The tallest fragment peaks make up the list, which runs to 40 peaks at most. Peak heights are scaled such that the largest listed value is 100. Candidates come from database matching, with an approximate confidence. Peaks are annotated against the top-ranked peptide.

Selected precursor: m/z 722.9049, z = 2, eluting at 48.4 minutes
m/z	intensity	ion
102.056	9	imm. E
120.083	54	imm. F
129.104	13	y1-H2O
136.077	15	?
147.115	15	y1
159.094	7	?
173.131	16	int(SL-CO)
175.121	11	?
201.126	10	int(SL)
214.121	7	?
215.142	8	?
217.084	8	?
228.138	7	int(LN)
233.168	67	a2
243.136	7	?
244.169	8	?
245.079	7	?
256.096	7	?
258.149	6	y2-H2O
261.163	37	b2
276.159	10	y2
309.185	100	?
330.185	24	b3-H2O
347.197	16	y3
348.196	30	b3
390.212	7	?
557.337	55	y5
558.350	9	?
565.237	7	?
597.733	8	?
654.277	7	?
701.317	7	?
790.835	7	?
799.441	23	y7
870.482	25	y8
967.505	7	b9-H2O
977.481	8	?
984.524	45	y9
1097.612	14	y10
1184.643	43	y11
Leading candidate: IFSLNANQPLAEK
ID confidence: 99%
Alternatives: n/a
Modifications: none
Elemental formula: C65H105N17O20
Theoretical neutral mass: 1443.7722 Da
Explained intensity: 68%
Bonds covered: 9 of 12
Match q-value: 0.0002
Protein match: Putative ribose-phosphate pyrophosphokinase (prs, A0AAW9K5U8)
Residues: 12-24
Residues whose order the peaks leave open: I1-F2, N7-Q8, P9-L10

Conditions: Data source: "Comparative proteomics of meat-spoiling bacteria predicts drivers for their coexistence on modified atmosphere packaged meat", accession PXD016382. Sample details: material: bacterial cells; medium: meat simulation medium; time: exponential growth phase. For digestion, trypsin was used. Mass spectrometer: Q Exactive HF-X. Fragmentation method: HCD.